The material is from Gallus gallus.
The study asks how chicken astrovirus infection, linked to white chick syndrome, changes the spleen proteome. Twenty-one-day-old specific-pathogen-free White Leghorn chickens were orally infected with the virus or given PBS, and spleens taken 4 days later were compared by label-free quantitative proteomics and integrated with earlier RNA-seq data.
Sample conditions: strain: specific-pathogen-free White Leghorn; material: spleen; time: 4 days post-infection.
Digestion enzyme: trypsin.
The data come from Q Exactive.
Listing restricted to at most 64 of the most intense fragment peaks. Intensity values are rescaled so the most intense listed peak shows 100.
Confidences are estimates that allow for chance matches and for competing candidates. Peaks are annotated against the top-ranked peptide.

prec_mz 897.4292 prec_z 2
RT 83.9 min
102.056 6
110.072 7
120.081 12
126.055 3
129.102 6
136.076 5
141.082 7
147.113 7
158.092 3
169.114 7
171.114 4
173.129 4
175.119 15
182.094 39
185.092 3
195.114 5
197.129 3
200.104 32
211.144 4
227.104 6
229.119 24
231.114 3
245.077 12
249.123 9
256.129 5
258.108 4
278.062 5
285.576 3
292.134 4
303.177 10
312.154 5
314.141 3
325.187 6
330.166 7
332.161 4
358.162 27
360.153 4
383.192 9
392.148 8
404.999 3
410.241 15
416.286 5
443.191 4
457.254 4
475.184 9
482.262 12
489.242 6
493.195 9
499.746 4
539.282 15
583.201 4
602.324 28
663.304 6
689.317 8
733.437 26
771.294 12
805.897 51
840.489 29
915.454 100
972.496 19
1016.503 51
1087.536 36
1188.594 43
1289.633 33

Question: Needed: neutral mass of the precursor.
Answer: 1792.844 Da = 2 × (m/z − 1.00728).

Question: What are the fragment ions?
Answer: {"y1 +R": 175.119, "y3 +AG": 303.177, "y5 +GE": 489.242, "y6 +L": 602.324, "y9 +PTD": 915.454, "y10 +T": 1016.503, "y11 +A": 1087.536, "y12 +T": 1188.594, "y13 +T": 1289.633, "b2 +ID": 229.119, "b3 +E": 358.162, "y1-NH3": 158.092, "y10-H2O(2+)": 499.746, "b6-H2O": 689.317, "a3": 330.166, "int LG": 171.114, "int FT-H2O": 231.114, "int DE": 245.077, "int FT": 249.123, "int GEA": 258.108, "int DEF": 392.148, "int DEFT": 493.195, "imm. E": 102.056, "imm. F": 120.081}

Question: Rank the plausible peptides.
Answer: IDEFTTATPTDLGEAGR [high]

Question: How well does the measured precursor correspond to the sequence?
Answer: We calculate m/z 897.4312, so the error is -2.3 ppm.

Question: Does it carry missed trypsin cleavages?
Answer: Count: 0.

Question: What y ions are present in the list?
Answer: y1, y3, y5, y6, y9, y10, y11, y12 and y13.